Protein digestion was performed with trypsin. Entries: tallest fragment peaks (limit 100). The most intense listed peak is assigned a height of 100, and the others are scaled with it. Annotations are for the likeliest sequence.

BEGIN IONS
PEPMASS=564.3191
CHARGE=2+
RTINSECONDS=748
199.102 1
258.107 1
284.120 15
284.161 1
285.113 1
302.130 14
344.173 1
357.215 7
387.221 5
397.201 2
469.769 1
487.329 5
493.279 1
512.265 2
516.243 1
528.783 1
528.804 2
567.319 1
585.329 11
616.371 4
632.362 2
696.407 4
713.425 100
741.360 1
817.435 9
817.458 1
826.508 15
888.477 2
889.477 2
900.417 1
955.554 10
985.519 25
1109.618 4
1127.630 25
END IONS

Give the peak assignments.
y4 = 487.329, y5 +E = 616.371, y6 +P = 713.425, y6(2+) = 357.215, y7 +I = 826.508, y8 +E = 955.554, y9(2+) +T = 528.804, b3 +ATE = 302.130, b5 +IP = 512.265, y6-NH3 = 696.407, y8-NH3(2+) = 469.769, b3-H2O = 284.120, b4-H2O = 397.201, parent = 1127.630, int PEAIR = 567.319

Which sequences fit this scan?
ATEIPEAIRK
Assignment confidence: near certain, 99%
Alternatives: nothing close

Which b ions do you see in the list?
b3 and b5.

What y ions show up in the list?
y4, y5, y6, y7, y8 and y9.

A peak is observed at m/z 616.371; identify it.
The annotation at m/z 616.371 is y5, which stands for the last 5 residues (EAIRK), charge 1+.

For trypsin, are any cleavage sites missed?
1, located after R9.